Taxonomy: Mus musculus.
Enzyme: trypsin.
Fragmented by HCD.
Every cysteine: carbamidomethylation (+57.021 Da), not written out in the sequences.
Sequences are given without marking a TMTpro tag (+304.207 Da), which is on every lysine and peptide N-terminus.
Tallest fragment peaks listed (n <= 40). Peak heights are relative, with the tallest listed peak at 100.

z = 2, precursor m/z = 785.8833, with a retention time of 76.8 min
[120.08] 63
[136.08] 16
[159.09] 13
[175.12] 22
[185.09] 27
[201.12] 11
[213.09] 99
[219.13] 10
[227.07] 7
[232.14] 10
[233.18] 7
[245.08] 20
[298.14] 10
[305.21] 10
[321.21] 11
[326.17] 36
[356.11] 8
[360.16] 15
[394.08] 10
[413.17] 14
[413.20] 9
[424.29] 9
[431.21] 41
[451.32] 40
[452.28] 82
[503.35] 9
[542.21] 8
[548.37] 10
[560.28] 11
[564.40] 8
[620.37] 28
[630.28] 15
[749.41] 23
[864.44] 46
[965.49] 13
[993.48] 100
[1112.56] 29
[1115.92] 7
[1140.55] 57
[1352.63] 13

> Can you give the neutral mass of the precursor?
1569.752 Da, the result of (m/z minus 1.00728) times 2.

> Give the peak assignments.
y_2 = 219.13, y_4 = 431.21, b_1 = 452.28, b_3 = 620.37, b_4 = 749.41, b_5 = 864.44, b_6 = 993.48, b_7 = 1140.55, b_9 = 1352.63, y_2-H2O = 201.12, y_4-H2O = 413.20, a_1 = 424.29, a_6 = 965.49, a_7 = 1112.56, int PD-CO = 185.09, int PD = 213.09, int ED-H2O = 227.07, int ED = 245.08, int PAE = 298.14, int PDL = 326.17, int FPD = 360.16, int PAED = 413.17, int PAEDE = 542.21, immonium F = 120.08, intact tag = 305.21

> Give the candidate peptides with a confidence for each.
FPAEDEFPDLS
Assignment confidence: 99%

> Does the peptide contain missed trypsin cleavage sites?
Count: 0.

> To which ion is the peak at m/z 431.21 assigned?
mz=431.21; ion=y_4; description=the last 4 residues (PDLS), charge 1+

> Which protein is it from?
Creatine kinase B-type (Ckb, Q04447), residues 14 to 24.